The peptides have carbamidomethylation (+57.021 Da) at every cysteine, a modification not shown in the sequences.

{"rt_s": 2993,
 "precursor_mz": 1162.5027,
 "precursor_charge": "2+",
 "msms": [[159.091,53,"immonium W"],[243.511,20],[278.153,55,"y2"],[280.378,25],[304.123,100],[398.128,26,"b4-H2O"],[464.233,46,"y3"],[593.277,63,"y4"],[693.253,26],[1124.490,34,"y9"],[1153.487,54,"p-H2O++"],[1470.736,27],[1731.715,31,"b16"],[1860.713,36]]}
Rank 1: ENGDLPESSRDSLSEDEWMK
Confidence: uncertain, 60%
Observed mass: 2322.991 Da

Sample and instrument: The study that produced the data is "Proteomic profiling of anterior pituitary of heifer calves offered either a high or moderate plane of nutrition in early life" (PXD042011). Material from Bos taurus was analysed. Conditions of this sample: material: anterior pituitary; time: 21 weeks of age. Digestion of the proteins employed trypsin. The fragmentation method was HCD, and the measurements were made on Q Exactive HF.